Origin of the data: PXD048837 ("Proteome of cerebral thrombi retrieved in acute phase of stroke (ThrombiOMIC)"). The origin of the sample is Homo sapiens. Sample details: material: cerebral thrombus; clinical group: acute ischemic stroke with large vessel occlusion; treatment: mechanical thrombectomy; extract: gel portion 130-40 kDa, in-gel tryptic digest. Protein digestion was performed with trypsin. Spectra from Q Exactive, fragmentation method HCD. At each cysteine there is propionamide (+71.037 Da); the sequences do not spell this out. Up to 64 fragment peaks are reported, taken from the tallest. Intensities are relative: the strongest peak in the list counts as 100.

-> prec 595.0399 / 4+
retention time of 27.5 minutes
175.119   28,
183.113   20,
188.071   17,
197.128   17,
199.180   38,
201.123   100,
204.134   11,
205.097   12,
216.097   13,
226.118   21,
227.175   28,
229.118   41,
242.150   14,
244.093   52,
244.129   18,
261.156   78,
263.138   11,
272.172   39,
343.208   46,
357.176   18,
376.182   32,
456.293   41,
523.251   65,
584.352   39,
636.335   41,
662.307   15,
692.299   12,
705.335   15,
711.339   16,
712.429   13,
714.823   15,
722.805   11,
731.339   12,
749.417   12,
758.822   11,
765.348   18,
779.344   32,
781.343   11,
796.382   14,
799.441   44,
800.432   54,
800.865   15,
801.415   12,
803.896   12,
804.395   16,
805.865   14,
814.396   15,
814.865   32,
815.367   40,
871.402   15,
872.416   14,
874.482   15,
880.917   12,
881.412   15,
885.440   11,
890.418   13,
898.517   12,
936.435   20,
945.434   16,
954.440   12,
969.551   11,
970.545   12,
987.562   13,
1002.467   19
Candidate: IDQLEGDHQLIQEALIFDNK with a calcium ion in place of two protons (+37.947 Da) (unlocalised) 0.90
From protein: Alpha-actinin-1 (ACTN1, P12814)
Taxon: Homo sapiens
Peak labels: a2 201.123, b2 229.118, y2-NH3 244.129, y2 261.156, b3 357.176, y3 376.182, y4 523.251, y5 636.335, y6 749.417, b13++ 779.344, y13++ 803.896, y13++ isotope 804.395, b14-H2O++ 805.865, b14++ 814.865, b14++ isotope 815.367, b15++ 871.402, y15-H2O++ 880.917, y15-NH3++ 881.412, y16-H2O++ 945.434, y16++ 954.440, y17-NH3++ 1002.467